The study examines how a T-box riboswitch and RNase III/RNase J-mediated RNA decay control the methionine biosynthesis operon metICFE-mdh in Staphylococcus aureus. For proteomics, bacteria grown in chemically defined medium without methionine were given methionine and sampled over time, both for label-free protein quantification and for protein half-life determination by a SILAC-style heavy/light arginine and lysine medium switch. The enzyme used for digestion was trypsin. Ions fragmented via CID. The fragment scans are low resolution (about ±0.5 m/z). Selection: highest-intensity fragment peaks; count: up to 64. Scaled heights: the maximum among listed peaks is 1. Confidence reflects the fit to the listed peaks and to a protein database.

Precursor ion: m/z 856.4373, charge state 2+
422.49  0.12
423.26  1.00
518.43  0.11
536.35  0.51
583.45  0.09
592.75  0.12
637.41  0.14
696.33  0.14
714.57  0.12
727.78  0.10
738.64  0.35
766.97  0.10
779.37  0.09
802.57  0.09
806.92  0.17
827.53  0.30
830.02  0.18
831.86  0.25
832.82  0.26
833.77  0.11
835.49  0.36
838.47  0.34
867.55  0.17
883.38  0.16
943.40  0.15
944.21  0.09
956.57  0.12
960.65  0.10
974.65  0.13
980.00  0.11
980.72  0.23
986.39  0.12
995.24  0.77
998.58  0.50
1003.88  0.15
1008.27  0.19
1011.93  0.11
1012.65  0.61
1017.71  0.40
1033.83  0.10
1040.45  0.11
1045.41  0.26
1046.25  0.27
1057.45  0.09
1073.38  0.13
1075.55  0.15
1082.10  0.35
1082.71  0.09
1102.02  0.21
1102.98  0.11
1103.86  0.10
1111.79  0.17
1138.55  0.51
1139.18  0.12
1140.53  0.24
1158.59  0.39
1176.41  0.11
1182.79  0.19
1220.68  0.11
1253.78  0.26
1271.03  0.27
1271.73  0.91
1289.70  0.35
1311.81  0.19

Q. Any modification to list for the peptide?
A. Yes, the peptide carries a heavy SILAC label on K16.

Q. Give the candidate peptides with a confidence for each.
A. AETVEALMETTLPNGK(+8.01) (high, 99%)

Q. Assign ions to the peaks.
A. y4 at 423.26, y5-H2O at 518.43, y5 at 536.35, y6 at 637.41, b7-H2O at 696.33, b7 at 714.57, y7 at 738.64, b8-H2O at 827.53, y8 at 867.55, b9-H2O at 956.57, b9 at 974.65, y9 at 998.58, b10-H2O at 1057.45, b10 at 1075.55, y10 at 1111.79, b11-H2O at 1158.59, y11 at 1182.79, b12-H2O at 1271.73, b12 at 1289.70, y12 at 1311.81

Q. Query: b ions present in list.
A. b7, b9, b10 and b12.

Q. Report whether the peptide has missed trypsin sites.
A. None were missed.